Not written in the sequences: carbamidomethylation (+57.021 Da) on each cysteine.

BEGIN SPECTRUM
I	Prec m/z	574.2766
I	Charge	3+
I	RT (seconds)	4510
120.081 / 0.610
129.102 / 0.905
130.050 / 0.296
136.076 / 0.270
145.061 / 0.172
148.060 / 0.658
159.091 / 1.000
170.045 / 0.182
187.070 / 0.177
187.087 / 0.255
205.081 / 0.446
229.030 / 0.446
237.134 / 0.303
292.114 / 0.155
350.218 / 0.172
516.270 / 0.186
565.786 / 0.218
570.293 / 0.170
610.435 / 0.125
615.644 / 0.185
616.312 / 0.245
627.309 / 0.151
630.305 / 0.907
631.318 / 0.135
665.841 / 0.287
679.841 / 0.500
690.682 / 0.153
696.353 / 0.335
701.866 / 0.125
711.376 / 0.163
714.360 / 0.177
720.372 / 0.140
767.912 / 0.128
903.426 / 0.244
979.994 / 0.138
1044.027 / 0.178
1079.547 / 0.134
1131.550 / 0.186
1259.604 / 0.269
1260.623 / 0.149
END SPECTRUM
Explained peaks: y1 +E = 148.060, y2 +G = 205.081, y3 +S = 292.114, b9++ = 565.786, b10 +E = 1259.604, b10++ = 630.305, b11++ +V = 679.841, y1-H2O = 130.050, y2-H2O = 187.070, immonium Y = 136.076
Putative IDs: {"KGDYYRYLAEVASGE": "90%"}
Chemical formula: C77H113N19O26
Error: -1.4 ppm
Matched intensity: 33%
Bonds covered: 6 of 14
Protein's organism: Homo sapiens

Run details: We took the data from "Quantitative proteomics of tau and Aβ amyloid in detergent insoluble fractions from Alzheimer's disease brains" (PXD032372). The analysed material came from Homo sapiens. Recorded for this sample: material: frontal cortex; clinical group: Alzheimer's disease. The peptides come from proteins digested with Lys-N. MS/MS on Orbitrap Eclipse, fragmentation by HCD.